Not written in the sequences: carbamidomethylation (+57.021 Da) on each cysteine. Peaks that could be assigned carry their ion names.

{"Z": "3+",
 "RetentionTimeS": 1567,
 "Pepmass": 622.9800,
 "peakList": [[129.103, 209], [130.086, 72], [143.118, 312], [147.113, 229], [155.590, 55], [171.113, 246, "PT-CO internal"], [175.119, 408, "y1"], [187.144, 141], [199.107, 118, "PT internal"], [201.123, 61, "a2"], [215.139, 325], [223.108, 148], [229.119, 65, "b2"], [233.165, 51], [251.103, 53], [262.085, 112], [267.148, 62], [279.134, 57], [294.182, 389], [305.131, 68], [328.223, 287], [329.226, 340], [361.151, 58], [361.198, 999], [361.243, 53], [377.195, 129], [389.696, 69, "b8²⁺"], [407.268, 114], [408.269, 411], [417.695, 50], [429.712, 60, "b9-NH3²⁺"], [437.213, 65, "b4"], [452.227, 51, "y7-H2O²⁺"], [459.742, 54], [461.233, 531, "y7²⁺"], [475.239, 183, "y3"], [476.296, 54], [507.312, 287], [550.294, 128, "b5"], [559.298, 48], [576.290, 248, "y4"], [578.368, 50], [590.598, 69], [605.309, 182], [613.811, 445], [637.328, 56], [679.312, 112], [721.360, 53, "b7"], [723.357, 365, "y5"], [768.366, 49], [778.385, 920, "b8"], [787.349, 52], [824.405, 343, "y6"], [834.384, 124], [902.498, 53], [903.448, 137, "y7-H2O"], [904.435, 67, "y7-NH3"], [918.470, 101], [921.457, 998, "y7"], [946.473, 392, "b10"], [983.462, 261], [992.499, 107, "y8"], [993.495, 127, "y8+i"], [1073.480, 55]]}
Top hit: VEAHLNGGPAPTFTYHR (confident, 99%)
Chemical formula: C84H123N25O24; Intensity explained: 46%; Protein: Glycoside hydrolase family protein 48 (PSYICH_LOCUS4914, A0A9P0CRY6); Organism: Psylliodes chrysocephalus; Measured neutral mass: 1865.918 Da; Residues whose order the peaks leave open: V1-E2, A3-H4, N6-G7, Y15-H16

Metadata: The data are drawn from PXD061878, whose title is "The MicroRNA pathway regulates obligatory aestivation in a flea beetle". The sample analysed here came from Psylliodes chrysocephalus. The sample: material: whole body, adult females (pool of 4). Cleavage enzyme: trypsin. The instrument in this experiment was Q Exactive; ions were fragmented by HCD.